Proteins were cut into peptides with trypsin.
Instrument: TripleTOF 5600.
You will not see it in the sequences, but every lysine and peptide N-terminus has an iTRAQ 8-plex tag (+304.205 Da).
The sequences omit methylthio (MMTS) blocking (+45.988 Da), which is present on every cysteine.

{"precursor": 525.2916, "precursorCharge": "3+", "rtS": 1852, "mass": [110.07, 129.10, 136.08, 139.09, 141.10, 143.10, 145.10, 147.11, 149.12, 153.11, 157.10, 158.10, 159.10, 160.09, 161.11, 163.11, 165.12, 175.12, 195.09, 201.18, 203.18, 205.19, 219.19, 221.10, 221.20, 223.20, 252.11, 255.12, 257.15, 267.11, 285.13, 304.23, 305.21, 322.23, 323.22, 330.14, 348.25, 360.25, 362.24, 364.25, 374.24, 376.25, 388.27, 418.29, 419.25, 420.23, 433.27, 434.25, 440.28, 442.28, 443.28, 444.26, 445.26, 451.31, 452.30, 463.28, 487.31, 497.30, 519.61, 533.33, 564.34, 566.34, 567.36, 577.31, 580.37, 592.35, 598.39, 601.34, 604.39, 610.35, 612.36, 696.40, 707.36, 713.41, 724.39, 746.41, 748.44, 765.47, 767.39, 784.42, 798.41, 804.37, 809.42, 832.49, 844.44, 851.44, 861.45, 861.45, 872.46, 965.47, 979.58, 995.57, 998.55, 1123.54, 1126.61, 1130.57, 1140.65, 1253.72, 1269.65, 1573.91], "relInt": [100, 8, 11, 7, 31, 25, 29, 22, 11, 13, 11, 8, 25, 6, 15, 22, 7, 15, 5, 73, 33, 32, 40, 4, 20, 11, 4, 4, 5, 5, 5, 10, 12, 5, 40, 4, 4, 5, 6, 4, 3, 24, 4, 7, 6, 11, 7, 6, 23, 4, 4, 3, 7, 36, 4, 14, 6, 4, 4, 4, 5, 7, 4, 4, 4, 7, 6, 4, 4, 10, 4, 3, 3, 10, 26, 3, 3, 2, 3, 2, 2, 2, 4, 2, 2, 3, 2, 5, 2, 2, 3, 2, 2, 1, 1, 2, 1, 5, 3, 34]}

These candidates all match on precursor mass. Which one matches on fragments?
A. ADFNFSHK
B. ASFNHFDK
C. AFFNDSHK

ASFNHFDK, candidate B. Per candidate, the matched b and y ions number 3 for A, 9 for B and 4 for C.

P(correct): 0.99
Annotated peaks: [(110.07, "imm. H"), (451.31, "y1"), (724.39, "b4"), (376.25, "b1"), (463.28, "b2"), (610.35, "b3"), (713.41, "y3"), (566.34, "y2"), (861.45, "b5"), (519.61, "prec-NH3^3+"), (707.36, "b4-NH3"), (844.44, "b5-NH3"), (1123.54, "b7")]